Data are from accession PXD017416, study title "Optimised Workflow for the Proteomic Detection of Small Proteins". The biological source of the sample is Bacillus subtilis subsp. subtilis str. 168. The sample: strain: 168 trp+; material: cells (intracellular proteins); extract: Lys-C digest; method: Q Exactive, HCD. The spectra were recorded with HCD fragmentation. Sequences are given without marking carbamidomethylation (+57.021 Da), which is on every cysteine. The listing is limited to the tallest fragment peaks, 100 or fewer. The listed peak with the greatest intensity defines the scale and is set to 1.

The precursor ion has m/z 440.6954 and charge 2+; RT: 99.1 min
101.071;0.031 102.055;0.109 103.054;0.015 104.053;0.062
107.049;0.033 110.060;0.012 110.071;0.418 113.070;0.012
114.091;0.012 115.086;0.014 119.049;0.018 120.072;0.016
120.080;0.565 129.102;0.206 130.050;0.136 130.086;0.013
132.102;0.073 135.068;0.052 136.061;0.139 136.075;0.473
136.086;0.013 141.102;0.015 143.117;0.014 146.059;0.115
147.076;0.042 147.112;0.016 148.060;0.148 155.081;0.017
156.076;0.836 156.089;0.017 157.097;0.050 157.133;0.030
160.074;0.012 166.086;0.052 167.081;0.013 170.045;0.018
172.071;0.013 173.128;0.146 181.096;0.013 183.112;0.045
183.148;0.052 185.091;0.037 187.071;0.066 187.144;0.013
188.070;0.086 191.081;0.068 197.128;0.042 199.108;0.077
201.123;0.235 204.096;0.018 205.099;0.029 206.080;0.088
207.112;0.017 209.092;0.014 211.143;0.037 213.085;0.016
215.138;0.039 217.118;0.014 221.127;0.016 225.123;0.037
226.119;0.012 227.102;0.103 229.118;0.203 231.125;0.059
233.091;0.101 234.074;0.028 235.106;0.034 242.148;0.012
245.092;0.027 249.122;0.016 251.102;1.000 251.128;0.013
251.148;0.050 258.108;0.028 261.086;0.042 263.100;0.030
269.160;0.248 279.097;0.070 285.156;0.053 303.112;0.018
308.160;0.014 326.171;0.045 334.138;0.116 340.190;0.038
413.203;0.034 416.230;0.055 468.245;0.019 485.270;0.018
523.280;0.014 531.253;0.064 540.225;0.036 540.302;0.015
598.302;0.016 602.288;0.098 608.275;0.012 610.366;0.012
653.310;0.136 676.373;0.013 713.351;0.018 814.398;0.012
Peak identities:
156.076 y1
269.160 y2
416.230 y3
531.253 y4
602.288 y5
279.097 b2
251.148 y2-18
261.086 b2-18
251.102 a2
187.071 AD internal
207.112 YA-28 internal
235.106 YA internal
263.100 DF internal
334.138 ADF internal
110.071 imm. H
120.080 imm. F
136.075 imm. Y
Matches:
1. DYADFLH, 95%
Formula: C41H53N9O13
Error: -0.0 ppm
Bonds covered: 5 of 6
Organism: Bacillus subtilis
Measured neutral mass: 879.376 Da
Specificity: one end was not made by the enzyme